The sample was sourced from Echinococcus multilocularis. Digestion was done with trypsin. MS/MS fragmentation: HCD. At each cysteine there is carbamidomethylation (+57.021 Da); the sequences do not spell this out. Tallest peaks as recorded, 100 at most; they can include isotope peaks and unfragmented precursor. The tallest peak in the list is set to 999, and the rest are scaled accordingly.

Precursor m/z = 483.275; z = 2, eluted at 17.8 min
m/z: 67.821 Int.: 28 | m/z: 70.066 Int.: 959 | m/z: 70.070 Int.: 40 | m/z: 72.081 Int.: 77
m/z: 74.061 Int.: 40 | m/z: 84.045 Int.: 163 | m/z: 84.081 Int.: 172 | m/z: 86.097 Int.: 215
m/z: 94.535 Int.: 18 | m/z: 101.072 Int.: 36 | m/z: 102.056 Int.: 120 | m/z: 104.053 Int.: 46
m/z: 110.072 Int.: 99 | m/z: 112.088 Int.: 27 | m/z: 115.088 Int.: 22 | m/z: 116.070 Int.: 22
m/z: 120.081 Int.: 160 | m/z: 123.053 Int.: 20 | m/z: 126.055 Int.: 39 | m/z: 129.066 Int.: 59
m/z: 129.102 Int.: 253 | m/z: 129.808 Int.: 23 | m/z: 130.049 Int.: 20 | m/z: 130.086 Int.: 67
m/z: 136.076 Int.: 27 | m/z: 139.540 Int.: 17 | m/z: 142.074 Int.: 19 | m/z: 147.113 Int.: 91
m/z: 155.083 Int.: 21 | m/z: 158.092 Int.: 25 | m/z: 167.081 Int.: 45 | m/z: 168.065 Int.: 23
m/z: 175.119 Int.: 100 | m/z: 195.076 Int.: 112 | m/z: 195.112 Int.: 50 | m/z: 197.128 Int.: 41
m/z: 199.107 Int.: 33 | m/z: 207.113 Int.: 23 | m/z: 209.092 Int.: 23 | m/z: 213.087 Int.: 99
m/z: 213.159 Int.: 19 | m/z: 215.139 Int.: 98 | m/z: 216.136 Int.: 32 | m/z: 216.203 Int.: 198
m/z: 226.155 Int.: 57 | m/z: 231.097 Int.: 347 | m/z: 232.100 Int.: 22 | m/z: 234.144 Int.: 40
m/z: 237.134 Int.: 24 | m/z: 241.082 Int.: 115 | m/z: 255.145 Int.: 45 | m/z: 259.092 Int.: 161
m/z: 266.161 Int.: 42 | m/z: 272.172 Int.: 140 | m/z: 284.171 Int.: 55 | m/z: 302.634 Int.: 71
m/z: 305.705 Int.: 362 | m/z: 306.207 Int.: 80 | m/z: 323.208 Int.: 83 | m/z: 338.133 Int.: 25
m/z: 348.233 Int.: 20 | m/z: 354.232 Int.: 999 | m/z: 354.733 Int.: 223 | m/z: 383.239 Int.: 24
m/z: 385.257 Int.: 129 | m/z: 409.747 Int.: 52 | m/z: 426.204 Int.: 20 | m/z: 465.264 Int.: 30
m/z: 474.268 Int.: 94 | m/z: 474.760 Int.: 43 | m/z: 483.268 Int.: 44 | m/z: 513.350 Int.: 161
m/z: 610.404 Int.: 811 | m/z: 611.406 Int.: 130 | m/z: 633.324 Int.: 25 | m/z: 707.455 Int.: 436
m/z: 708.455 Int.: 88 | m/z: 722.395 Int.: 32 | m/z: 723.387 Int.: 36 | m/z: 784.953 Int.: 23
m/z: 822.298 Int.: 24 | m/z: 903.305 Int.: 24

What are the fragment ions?
y1 +R (175.119), y2 +P (272.172), y3 +L (385.257), y4 +K (513.350), y5 +P (610.404), y5²⁺ (305.705), y6 +P (707.455), y6²⁺ (354.232), b2 +EE (259.092), y1-NH3 (158.092), y2-NH3 (255.145), y7-H2O²⁺ (409.747), b2-H2O (241.082), b3-H2O (338.133), a1 (102.056), a2 (231.097), precursor-H2O²⁺ (474.268), precursor-NH3²⁺ (474.760), internal PP (195.112), internal PK (226.155), internal PPK (323.208), imm P (70.066), imm E-H2O (84.045), imm K-NH3 (84.081), imm L/I (86.097), imm R-NH3 (112.088), a2+i (232.100), y5²⁺+i (306.207), y6²⁺+i (354.733), y5+i (611.406), y6+i (708.455)

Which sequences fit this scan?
{"EEPPKLPR": 0.99}

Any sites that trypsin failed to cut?
1, namely after K5.

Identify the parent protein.
Mitochondrial import receptor subunit tom70 (EmuJ_001104500, A0A068YET1), residues 186 to 193.